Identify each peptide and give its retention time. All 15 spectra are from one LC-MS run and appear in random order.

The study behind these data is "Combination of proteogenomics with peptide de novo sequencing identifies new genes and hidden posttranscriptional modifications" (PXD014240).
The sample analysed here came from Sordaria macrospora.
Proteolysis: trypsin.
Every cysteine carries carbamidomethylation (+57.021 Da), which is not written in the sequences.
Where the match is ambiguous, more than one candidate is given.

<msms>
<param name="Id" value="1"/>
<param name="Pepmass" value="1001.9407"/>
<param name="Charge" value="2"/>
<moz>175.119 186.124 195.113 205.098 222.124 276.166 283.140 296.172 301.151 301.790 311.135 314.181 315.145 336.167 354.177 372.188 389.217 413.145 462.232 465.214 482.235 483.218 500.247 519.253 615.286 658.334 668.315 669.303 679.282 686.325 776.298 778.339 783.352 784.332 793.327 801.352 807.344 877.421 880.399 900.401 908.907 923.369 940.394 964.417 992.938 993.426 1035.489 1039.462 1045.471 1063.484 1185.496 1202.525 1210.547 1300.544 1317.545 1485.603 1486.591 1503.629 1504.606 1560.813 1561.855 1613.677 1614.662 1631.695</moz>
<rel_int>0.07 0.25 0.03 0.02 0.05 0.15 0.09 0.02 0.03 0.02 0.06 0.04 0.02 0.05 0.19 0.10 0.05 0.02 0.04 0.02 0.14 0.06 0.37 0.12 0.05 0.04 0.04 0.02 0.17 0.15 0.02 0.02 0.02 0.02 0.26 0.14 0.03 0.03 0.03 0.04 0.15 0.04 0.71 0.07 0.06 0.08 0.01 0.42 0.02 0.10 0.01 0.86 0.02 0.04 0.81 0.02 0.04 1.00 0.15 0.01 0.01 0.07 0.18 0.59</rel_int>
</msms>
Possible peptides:
- ADGKQWDYVFNCGGETR (very high)
Fragment ions:
1503.629	y12
1202.525	y10
1317.545	y11
940.394	y8
1631.695	y13
1039.462	y9
500.247	b5
793.327	y7
186.124	internal-GK
354.177	b4-H2O
1614.662	y13-NH3
679.282	y6
908.907	y15^2
686.325	b6
276.166	y2
482.235	b5-H2O
801.352	b7
519.253	y5
372.188	b4
1063.484	b9
993.426	parent-NH3^2
964.417	b8
175.119	y1
1613.677	y13-H2O
483.218	b5-NH3
992.938	parent-H2O^2
314.181	internal-GKQ
462.232	y4
900.401	y15-NH3^2
658.334	a6
923.369	y8-NH3
668.315	b6-H2O
880.399	y14^2
807.344	y13-H2O^2
301.151	internal-DGK
1210.547	b10
784.332	b7-NH3
315.145	internal-QW
776.298	y7-NH3
669.303	b6-NH3
1045.471	b9-H2O
1035.489	a9
1185.496	y10-NH3
RT (min): 45.2

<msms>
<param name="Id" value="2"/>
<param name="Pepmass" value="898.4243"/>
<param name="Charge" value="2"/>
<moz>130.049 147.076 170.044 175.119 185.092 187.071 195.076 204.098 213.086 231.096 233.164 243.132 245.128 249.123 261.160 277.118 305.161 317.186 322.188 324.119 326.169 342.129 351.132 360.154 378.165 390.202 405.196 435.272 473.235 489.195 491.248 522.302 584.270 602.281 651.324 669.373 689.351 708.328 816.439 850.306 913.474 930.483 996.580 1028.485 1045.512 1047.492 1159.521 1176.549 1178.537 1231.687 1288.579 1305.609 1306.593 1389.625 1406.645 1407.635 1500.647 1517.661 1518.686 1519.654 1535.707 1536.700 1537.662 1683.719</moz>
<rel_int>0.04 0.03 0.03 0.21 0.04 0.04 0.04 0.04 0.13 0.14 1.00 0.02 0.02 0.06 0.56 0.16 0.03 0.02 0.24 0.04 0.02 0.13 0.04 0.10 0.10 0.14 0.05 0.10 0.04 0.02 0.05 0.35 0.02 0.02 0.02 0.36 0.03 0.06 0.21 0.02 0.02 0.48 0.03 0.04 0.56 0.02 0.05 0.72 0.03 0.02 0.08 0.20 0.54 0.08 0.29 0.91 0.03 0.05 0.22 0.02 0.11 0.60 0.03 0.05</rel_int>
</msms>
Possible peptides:
- LFETEMDNFFSLFR (very high)
Fragment ions:
233.164	a2
1176.549	y9
261.160	b2
1045.512	y8
930.483	y7
669.373	y5
522.302	y4
1406.645	y11
322.188	y2
816.439	y6
175.119	y1
277.118	internal-FE
231.096	internal-ET
390.202	b3
213.086	internal-ET-H2O
360.154	internal-FET-H2O
435.272	y3
378.165	internal-FET
1288.579	y10-NH3
1389.625	y11-NH3
249.123	internal-FE-CO
1159.521	y9-NH3
491.248	b4
1517.661	y12-H2O
473.235	b4-H2O
1028.485	y8-NH3
305.161	y2-NH3
602.281	b5-H2O
RT (min): 111.1

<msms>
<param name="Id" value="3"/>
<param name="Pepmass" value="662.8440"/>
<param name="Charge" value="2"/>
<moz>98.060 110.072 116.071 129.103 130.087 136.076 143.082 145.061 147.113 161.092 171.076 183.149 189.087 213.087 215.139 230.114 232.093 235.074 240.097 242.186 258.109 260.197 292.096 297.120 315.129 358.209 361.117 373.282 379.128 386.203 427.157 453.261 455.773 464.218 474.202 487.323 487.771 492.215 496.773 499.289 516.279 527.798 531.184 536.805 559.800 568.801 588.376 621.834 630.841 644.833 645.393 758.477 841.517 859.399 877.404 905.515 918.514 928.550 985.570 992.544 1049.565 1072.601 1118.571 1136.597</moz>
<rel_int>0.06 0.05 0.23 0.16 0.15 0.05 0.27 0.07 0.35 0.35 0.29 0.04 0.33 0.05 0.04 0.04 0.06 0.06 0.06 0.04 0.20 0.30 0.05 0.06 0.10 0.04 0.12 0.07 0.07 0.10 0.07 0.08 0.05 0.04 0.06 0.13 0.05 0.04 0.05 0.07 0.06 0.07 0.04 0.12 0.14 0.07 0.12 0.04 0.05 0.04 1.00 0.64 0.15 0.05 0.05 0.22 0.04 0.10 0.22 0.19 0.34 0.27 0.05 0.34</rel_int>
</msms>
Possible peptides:
- STSGSM(+15.99)LGTNILK (very high)
Fragment ions:
645.393	y6
758.477	y7
147.113	y1
161.092	a2
1136.597	y11
1049.565	y10
189.087	b2
260.197	y2
171.076	b2-H2O
1072.601	y11-CH4SO
905.515	y8
985.570	y10-CH4SO
258.109	b3-H2O
992.544	y9
129.103	y1-H2O
130.087	y1-NH3
841.517	y8-CH4SO
559.800	y11-H2O^2
487.323	y4
536.805	y11-CH4SO^2
588.376	y5
928.550	y9-CH4SO
386.203	internal-LGTN
315.129	b4-H2O
453.261	y8^2
373.282	y3
568.801	y11^2
145.061	internal-SG
379.128	internal-SGSM(+15.99)
516.279	y10-H2O^2
235.074	internal-SM(+15.99)
232.093	internal-SGS
487.771	y9-H2O^2
496.773	y9^2
630.841	parent-CH4SO^2
292.096	internal-GSM(+15.99)
242.186	y2-H2O
RT (min): 34.9

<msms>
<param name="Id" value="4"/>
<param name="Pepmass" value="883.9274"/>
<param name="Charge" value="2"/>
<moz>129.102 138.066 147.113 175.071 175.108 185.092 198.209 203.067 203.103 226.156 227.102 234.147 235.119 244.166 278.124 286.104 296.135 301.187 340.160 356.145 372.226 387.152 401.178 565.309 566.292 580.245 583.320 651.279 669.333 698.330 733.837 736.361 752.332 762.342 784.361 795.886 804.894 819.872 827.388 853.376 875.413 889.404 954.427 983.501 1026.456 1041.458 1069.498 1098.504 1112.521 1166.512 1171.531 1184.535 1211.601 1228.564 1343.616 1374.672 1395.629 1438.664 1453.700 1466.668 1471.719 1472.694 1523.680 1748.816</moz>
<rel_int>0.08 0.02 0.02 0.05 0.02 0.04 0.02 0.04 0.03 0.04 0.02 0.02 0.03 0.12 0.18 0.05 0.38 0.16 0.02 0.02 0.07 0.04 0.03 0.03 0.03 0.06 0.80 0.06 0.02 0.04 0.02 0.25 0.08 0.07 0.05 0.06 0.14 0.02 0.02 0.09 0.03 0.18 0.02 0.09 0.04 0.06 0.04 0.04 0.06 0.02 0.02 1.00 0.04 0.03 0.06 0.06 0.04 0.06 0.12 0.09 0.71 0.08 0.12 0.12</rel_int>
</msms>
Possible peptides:
- SAHPYLDREDPNAGPK (very high)
Fragment ions:
1184.535	b10
583.320	y6
1471.719	y13
296.135	b3
736.361	y13^2
278.124	b3-H2O
301.187	y3
804.894	y14^2
1453.700	y13-H2O
244.166	y2
1523.680	b14
983.501	y9
1466.668	b13
129.102	y1-H2O
762.342	b14^2
372.226	y4
1374.672	y12
795.886	y14-H2O^2
1438.664	a13
784.361	b7
1211.601	y11
1395.629	b12
1098.504	y10
226.156	y2-H2O
1069.498	b9
235.119	internal-HP
566.292	y6-NH3
401.178	internal-DRE
875.413	parent-NH3^2
669.333	b6
1166.512	b10-H2O
340.160	internal-PNAG
733.837	b13^2
827.388	y8
147.113	y1
RT (min): 12.0

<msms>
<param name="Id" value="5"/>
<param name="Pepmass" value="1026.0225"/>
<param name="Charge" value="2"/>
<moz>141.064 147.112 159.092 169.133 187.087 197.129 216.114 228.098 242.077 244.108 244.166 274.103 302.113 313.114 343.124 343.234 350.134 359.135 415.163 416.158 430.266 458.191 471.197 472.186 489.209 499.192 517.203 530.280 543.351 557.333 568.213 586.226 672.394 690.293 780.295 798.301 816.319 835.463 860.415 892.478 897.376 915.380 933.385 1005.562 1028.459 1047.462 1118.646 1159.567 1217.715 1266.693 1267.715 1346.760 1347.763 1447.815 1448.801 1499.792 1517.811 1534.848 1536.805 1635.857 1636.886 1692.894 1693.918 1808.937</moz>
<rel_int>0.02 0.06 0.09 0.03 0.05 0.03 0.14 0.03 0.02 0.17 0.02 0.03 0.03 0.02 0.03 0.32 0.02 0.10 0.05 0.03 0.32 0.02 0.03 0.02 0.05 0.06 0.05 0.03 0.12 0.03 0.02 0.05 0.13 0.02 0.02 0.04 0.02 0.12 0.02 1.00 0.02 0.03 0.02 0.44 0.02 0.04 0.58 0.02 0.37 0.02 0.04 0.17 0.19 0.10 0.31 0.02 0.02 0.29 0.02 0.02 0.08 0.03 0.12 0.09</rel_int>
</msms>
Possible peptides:
- GWDGTSTEVLIGYEISPVK (very high)
Fragment ions:
892.478	y8
1118.646	y10
1005.562	y9
1217.715	y11
343.234	y3
430.266	y4
1534.848	y14
1347.763	y12 isotope
244.108	b2
1346.760	y12
216.114	a2
672.394	y6
543.351	y5
835.463	y7
1447.815	y13
359.135	b3
159.092	Imm-W
147.112	y1
499.192	b5-H2O
489.209	a5
586.226	b6-H2O
517.203	b5
274.103	internal-DGT
302.113	internal-WD
169.133	internal-PV-CO
915.380	b9-H2O
416.158	b4
197.129	internal-PV
1692.894	y16
816.319	b8-H2O
933.385	b9
1028.459	b10-H2O
1517.811	y14-NH3
350.134	internal-GYE
1159.567	b11
RT (min): 81.1

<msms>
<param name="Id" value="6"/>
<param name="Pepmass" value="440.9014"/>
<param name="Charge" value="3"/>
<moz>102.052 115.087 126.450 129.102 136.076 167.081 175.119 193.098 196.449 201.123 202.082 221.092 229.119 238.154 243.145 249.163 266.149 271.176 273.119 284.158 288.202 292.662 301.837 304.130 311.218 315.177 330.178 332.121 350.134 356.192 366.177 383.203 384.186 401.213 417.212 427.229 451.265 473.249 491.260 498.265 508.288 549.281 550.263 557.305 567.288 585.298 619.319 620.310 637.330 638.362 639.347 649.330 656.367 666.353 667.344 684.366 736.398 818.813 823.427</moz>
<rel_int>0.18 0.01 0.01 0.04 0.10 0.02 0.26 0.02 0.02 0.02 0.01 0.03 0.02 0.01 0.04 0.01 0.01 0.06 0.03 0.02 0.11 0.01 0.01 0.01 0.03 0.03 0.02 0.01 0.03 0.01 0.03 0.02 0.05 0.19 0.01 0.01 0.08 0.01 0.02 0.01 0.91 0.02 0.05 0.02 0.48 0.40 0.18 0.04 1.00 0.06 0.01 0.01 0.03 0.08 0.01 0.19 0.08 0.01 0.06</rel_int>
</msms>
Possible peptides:
- KNSAPSVEGYLR (very high)
Fragment ions:
637.330	y5
508.288	y4
567.288	b6-H2O
585.298	b6
175.119	y1
401.213	b4
684.366	b7
619.319	y5-H2O
288.202	y2
136.076	Imm-Y
451.265	y3
666.353	b7-H2O
736.398	y6
271.176	y2-NH3
823.427	y7
384.186	b4-NH3
243.145	b2
273.119	internal-NSA
350.134	internal-EGY
221.092	internal-GY
656.367	a7
383.203	b4-H2O
229.119	internal-VE
491.260	y4-NH3
193.098	internal-GY-CO
201.123	internal-VE-CO
557.305	a6
330.178	b3
284.158	internal-PSV
498.265	b5
332.121	internal-EGY-H2O
202.082	internal-NS
266.149	internal-PSV-H2O
667.344	b7-NH3
RT (min): 24.9

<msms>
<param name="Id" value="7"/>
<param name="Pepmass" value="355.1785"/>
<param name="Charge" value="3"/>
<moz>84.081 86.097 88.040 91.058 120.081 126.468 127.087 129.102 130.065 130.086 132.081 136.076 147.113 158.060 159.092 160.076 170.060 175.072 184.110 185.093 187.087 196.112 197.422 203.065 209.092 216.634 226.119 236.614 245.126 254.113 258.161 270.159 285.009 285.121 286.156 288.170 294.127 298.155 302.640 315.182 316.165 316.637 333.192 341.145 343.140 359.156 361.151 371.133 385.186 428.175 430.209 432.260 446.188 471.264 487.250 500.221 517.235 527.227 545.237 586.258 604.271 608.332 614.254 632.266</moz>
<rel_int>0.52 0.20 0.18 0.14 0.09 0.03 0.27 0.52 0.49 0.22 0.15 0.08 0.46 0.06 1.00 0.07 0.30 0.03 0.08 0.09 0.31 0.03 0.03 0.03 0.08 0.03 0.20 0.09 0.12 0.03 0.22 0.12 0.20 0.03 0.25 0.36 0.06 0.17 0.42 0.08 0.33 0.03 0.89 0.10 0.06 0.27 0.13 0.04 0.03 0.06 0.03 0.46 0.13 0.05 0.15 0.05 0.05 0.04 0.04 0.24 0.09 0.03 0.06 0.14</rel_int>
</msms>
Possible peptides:
- DKDSWVWK (very high)
Fragment ions:
159.092	Imm-W
333.192	y2
129.102	y1-H2O
84.081	Imm-K-NH3
432.260	y3
147.113	y1
316.165	y2-NH3
359.156	b3
286.156	internal-WV
130.086	y1-NH3
258.161	internal-WV-CO
226.119	b2-H2O
88.040	a1
632.266	b5
446.188	b4
341.145	b3-H2O
604.271	a5
315.182	y2-H2O
614.254	b5-H2O
428.175	b4-H2O
316.637	b5^2
216.634	y3^2
203.065	internal-DS
175.072	internal-DS-CO
RT (min): 32.0

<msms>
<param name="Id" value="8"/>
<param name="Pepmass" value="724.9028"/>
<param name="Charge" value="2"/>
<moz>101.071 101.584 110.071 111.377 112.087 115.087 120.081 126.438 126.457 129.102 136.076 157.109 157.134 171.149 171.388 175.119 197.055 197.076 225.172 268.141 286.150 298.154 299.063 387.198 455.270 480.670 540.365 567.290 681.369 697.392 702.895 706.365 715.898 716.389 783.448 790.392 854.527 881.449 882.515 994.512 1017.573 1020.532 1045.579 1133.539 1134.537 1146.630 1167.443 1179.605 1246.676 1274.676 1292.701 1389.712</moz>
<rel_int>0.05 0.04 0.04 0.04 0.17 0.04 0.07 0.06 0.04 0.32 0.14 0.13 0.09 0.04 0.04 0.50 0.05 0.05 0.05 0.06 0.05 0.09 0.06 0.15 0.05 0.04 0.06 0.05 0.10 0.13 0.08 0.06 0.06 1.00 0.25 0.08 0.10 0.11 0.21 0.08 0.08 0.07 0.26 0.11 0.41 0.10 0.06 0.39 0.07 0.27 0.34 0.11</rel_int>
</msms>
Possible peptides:
- RIANISQVYTQR (very high)
Fragment ions:
716.389	parent-NH3^2
175.119	y1
1179.605	y10
1292.701	y11
1274.676	b11
1045.579	b9
783.448	b7
882.515	b8
112.087	Imm-R-NH3
387.198	y3-NH3
136.076	Imm-Y
157.109	y1-H2O
881.449	y7
1146.630	b10
715.898	parent-H2O^2
567.290	y4
286.150	y2-NH3
455.270	b4
101.071	Imm-Q
RT (min): 25.8

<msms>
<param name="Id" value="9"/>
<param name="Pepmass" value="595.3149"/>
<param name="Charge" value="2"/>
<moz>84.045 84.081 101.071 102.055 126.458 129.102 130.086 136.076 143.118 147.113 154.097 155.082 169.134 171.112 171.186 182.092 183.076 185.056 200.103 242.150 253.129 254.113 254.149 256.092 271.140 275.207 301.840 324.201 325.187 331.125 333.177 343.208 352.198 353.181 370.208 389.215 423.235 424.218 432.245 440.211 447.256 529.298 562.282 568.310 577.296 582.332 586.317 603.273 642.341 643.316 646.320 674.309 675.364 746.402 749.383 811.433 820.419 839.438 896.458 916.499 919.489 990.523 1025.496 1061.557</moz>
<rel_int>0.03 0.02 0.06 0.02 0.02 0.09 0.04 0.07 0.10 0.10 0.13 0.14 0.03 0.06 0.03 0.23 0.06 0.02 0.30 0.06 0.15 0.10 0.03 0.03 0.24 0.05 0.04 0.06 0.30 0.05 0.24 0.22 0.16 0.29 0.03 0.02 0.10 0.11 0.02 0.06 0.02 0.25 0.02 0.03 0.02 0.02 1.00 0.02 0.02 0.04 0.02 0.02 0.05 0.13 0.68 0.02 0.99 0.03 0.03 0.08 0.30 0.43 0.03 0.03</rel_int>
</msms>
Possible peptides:
- QAAVAYGPVGEK (very high)
Fragment ions:
586.317	y6
820.419	y8
749.383	y7
990.523	y10
200.103	b2
919.489	y9
353.181	b4-NH3
529.298	y5
333.177	y3
271.140	b3
182.092	b2-H2O
352.198	b4-H2O
253.129	b3-H2O
155.082	internal-GP
424.218	b5-NH3
254.113	b3-NH3
147.113	y1
423.235	b5-H2O
143.118	internal-AV-CO
129.102	y1-H2O
136.076	Imm-Y
183.076	b2-NH3
101.071	a1
171.112	internal-AV
242.150	internal-AAV
643.316	b7-H2O
130.086	y1-NH3
1025.496	b11-H2O
370.208	b4
1061.557	y11
839.438	b9-H2O
896.458	b10-H2O
254.149	internal-GPV
84.045	Imm-E-H2O
568.310	y6-H2O
432.245	y4
84.081	Imm-K-NH3
102.055	Imm-E
RT (min): 23.6

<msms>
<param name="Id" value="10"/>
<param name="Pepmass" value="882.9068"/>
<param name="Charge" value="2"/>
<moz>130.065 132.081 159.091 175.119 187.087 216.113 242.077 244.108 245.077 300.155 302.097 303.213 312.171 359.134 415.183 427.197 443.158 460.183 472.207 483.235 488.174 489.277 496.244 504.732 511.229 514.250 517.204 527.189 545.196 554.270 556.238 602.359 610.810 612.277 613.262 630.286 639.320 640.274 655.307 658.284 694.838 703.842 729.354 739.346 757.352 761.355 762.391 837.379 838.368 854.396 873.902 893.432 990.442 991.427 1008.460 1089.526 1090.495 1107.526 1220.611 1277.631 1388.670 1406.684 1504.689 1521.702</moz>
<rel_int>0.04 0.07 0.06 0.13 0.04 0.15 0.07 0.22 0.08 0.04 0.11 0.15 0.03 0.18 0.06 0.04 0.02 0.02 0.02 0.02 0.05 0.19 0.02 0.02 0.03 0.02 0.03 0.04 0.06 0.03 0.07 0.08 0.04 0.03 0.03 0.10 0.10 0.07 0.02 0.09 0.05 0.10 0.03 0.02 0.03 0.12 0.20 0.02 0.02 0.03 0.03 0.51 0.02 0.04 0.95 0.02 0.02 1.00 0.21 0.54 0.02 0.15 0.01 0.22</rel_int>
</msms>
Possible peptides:
- GWDEGLVDMCIGEKR (very high)
Fragment ions:
1107.526	y9
1008.460	y8
1277.631	y11
893.432	y7
244.108	b2
1521.702	y13
1220.611	y10
762.391	y6
489.277	y4
359.134	b3
1406.684	y12
216.113	a2
303.213	y2
175.119	y1
761.355	y13^2
302.097	internal-DEG
639.320	y11^2
703.842	y12^2
630.286	a6
658.284	b6
602.359	y5
245.077	internal-DE
640.274	b6-H2O
159.091	Imm-W
415.183	internal-DEGL
545.196	b5
694.838	y12-H2O^2
488.174	b4
991.427	y8-NH3
527.189	b5-H2O
300.155	internal-EGL
610.810	y10^2
873.902	parent-H2O^2
854.396	y14^2
554.270	y9^2
757.352	b7
517.204	a5
729.354	a7
739.346	b7-H2O
990.442	y8-H2O
1388.670	y12-H2O
1089.526	y9-H2O
1090.495	y9-NH3
504.732	y8^2
460.183	a4
RT (min): 56.7

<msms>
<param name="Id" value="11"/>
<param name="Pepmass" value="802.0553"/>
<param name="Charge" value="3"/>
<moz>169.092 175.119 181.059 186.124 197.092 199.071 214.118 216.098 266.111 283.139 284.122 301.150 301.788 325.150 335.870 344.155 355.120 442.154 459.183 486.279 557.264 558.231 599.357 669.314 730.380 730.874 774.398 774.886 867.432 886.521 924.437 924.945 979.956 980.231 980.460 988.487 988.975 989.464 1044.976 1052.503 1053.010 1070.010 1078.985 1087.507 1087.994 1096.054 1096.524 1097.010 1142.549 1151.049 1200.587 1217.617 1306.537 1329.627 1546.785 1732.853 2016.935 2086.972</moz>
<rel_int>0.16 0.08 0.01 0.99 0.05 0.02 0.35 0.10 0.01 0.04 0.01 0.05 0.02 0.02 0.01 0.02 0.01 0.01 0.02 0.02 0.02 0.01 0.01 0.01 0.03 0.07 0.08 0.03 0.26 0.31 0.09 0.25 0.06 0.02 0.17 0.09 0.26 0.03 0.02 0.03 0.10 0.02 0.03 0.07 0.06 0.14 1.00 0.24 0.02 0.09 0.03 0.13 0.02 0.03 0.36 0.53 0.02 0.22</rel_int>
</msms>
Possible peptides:
- NVSQQDWSLESEDQAALATRR (very high)
Fragment ions:
186.124	a2
1732.853	y15
1546.785	y14
214.118	b2
886.521	y8
2086.972	y18-NH3
1217.617	y11
216.098	internal-SQ
988.487	y17^2
924.437	y16^2
175.119	y1
1087.507	y19-NH3^2
979.956	y17-NH3^2
301.150	b3
197.092	b2-NH3
283.139	b3-H2O
1200.587	y11-NH3
1052.503	y18^2
1329.627	y12-NH3
730.380	y13^2
486.279	y4-NH3
344.155	internal-SQQ
459.183	internal-SQQD
557.264	b5
284.122	b3-NH3
599.357	y5-NH3
558.231	internal-QQDW
RT (min): 45.5

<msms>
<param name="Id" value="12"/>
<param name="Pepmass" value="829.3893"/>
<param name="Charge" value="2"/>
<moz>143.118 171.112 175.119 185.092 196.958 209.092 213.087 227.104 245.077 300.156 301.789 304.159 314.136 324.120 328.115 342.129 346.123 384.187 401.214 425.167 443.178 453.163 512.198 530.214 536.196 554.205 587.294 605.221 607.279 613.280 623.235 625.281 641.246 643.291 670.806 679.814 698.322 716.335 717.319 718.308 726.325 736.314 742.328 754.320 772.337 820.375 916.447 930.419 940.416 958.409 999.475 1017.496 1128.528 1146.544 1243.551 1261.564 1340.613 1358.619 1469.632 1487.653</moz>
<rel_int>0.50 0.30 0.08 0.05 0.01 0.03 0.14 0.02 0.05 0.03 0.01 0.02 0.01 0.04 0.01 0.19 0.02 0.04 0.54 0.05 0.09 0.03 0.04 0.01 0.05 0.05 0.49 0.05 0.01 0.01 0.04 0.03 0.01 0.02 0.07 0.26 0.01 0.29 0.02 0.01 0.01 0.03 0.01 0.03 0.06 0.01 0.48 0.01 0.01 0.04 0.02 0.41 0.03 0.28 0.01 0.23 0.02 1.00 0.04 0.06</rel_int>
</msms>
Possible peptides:
- GIEPDETSLEWPER (very high)
Fragment ions:
1358.619	y11
401.214	y3
143.118	a2
587.294	y4
916.447	y7
1017.496	y8
171.112	b2
716.335	y5
1146.544	y9
679.814	y11^2
1261.564	y10
342.129	internal-EPD
213.087	internal-PD
443.178	internal-PDET
175.119	y1
670.806	y11-H2O^2
1487.653	y12
245.077	internal-DE
185.092	internal-PD-CO
324.120	internal-EPD-H2O
384.187	y3-NH3
1469.632	y12-H2O
209.092	internal-EP-H2O
1128.528	y9-H2O
300.156	b3
304.159	y2
346.123	internal-DET
227.104	internal-EP
1340.613	y11-H2O
999.475	y8-H2O
643.291	internal-PDETSL
820.375	parent-H2O^2
698.322	y5-H2O
1243.551	y10-H2O
742.328	b7
328.115	internal-DET-H2O
RT (min): 57.2

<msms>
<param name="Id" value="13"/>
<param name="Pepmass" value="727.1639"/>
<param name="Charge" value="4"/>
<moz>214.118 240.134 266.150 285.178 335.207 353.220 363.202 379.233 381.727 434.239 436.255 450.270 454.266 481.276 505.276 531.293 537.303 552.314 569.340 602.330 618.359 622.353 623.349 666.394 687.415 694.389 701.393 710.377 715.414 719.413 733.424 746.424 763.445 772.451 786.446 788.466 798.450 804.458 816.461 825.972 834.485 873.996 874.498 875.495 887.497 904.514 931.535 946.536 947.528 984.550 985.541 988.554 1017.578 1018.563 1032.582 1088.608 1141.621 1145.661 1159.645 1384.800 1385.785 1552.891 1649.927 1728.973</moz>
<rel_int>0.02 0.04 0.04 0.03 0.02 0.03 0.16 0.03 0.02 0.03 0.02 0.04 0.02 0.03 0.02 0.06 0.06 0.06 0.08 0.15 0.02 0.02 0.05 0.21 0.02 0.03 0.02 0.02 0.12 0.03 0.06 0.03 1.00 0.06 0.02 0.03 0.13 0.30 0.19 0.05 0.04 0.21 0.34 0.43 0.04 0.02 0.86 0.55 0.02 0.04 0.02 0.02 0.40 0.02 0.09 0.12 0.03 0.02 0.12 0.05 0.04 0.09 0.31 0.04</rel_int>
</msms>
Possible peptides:
- SPPIAAPVAAAAAAPPPAPAALTPAPPPPVTR (very high)
Fragment ions:
763.445	y7
931.535	y9
946.536	b11
875.495	b10
1017.578	b12
874.498	y18^2 isotope
1649.927	y17
804.458	b9
873.996	y18^2
666.394	y6
363.202	internal-APPP
715.414	b8-H2O
1159.645	b14
1088.608	b13
1552.891	y16
1032.582	y10
569.340	y5
531.293	internal-PPPAPA
537.303	b6
733.424	b8
552.314	y5-NH3
1384.800	y14
266.150	internal-APP
450.270	internal-PPIAA
240.134	internal-AAP
1728.973	y18-H2O
834.485	y8
481.276	internal-PVAAAA
746.424	y7-NH3
434.239	internal-PPAPA
285.178	y5^2
719.413	y15-H2O^2
379.233	internal-PPIA
353.220	internal-PIAA
505.276	internal-PPAPAA
786.446	b9-H2O
454.266	internal-PAALT
1145.661	y11
214.118	internal-AAA
RT (min): 81.2

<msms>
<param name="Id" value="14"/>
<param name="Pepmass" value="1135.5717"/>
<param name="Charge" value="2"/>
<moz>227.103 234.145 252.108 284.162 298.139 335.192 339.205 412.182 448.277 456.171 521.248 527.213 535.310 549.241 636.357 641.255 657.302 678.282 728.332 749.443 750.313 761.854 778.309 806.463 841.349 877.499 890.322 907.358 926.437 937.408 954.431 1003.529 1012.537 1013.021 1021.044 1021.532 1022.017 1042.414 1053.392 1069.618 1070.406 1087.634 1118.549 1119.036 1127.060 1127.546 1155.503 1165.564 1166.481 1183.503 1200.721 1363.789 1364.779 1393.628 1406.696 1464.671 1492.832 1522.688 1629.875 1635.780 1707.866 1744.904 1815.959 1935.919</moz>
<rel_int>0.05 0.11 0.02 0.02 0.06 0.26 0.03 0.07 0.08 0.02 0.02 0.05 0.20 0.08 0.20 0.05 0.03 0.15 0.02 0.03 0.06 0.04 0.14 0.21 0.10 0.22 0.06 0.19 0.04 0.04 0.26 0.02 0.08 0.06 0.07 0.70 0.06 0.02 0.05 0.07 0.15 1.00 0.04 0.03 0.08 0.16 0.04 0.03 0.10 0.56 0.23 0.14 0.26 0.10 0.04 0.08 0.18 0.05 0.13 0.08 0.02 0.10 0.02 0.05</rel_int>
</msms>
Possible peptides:
- NDPEANHEYLPIAGLTSLTSK (very high)
Fragment ions:
1087.634	y11
1183.503	b10
335.192	y3
1200.721	y12
877.499	y9
806.463	y8
535.310	y5
636.357	y6
907.358	b8
1492.832	y14
1070.406	b9
678.282	internal-PEANHE
1363.789	y13
778.309	b7
1629.875	y15
234.145	y2
1166.481	b10-NH3
1393.628	b12
448.277	y4
549.241	internal-PEANH
1127.060	parent-NH3^2
1012.537	y19-NH3^2
1464.671	b13
412.182	internal-PEAN
1021.044	y19^2
1069.618	y11-H2O
750.313	a7
298.139	internal-PEA
890.322	b8-NH3
527.213	b5
1053.392	b9-NH3
1935.919	b18
641.255	b6
227.103	internal-PE
1155.503	a10
749.443	y7
339.205	internal-PIAG
252.108	internal-NH
456.171	b4
RT (min): 68.0

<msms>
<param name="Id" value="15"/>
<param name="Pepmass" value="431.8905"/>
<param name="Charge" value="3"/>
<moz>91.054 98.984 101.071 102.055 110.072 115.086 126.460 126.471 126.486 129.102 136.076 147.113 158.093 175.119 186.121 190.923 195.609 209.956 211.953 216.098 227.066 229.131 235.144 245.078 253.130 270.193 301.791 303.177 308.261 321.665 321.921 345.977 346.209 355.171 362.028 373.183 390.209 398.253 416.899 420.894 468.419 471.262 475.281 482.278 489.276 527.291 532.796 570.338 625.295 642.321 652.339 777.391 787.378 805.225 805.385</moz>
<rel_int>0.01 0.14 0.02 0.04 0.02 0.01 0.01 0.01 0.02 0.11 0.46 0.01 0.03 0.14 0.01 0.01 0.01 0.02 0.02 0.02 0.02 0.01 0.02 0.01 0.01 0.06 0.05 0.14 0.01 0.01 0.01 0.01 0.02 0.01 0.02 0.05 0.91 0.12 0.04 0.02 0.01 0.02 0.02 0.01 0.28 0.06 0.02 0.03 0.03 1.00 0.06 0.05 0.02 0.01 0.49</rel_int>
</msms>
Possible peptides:
- RLQEDYVSGAR (very high)
Fragment ions:
642.321	b5
390.209	y4
805.385	b6
136.076	Imm-Y
489.276	y5
303.177	y3
175.119	y1
398.253	b3
527.291	b4
270.193	b2
652.339	y6
777.391	a6
373.183	y4-NH3
102.055	Imm-E
625.295	b5-NH3
158.093	y1-NH3
787.378	b6-H2O
471.262	y5-H2O
227.066	internal-ED-H2O
216.098	internal-SGA
101.071	Imm-Q
229.131	y2-NH3
321.665	b5^2
195.609	y4^2
245.078	internal-ED
RT (min): 11.7